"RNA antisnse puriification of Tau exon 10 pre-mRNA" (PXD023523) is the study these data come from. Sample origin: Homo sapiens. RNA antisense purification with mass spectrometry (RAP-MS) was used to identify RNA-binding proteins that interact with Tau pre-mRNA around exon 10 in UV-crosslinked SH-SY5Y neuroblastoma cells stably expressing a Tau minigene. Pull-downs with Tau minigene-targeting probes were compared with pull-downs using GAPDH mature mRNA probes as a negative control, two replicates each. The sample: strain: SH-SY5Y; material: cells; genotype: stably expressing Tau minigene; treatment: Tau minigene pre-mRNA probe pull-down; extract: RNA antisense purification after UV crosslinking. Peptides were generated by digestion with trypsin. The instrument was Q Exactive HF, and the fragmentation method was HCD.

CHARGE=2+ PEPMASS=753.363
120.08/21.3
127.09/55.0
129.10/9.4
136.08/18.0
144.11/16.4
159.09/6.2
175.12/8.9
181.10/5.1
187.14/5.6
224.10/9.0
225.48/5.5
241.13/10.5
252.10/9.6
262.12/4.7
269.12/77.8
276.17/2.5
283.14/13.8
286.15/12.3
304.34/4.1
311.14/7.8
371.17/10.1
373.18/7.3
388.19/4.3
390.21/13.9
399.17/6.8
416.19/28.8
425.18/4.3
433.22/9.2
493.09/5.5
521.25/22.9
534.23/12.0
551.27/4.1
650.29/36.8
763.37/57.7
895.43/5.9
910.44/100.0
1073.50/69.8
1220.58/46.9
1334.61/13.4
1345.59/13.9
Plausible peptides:
* K[Carbamyl]NFYFLEMNTR | 0.85
Molecular formula: C68H100N18O19S
Calculated mass: 1504.7133 Da
Species: Homo sapiens
Residues whose order the peaks leave open: none
Matched peaks: 120.08 [immonium F], 136.08 [immonium Y], 144.11 [a1], 175.12 [y1], 262.12 [internal NF], 269.12 [b2-NH3], 276.17 [y2], 283.14 [internal FY-CO], 286.15 [b2], 311.14 [internal FY], 373.18 [y3-NH3], 390.21 [y3], 416.19 [b3-NH3], 425.18 [internal NFY], 433.22 [b3], 521.25 [y4], 650.29 [y5], 763.37 [y6], 910.44 [y7], 1073.50 [y8], 1220.58 [y9], 1334.61 [y10]